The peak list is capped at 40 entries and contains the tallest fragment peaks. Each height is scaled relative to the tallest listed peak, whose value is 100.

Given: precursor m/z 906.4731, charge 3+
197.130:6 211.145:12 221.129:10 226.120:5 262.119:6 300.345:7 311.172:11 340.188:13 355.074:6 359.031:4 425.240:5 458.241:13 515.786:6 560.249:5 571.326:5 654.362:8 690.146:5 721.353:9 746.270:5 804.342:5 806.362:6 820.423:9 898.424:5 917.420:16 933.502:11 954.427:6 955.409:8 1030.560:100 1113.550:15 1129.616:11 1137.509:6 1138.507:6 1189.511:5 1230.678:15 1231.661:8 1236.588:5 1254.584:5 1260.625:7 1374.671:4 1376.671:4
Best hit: DKDTTNELPVFNLTVPLVDNTMLK
Posterior probability: 0.90
PTMs: none; Formula: C120H197N29O40S; Error: -0.7 ppm; Explained intensity: 69%; Protein: glutamine--tRNA ligase (PF3D7_1331700, Q8IE10); Taxon: Plasmodium falciparum; Precursor neutral mass: 2716.397 Da; Order not shown by the fragments: D1-E7, P9-V10, D19-K24
Annotated peaks:
197.130 int(PV)
211.145 int(LP)
226.120 b2-H2O
262.119 int(FN)
340.188 int(ELP)
425.240 int(PLVD)
458.241 int(PVFN)
515.786 y9++
571.326 int(PVFNL)
721.353 y6
804.342 b7
820.423 y7
917.420 b8
933.502 y8
1030.560 y9
1113.550 b10
1129.616 y10
1230.678 y11
1260.625 b11
1374.671 b12

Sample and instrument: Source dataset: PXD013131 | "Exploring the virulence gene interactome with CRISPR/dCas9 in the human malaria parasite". The sample analysed here came from Plasmodium falciparum 3D7. The sample: strain: 3D7. Digestion was done with trypsin. Instrument: Q Exactive HF-X (fragmentation by HCD).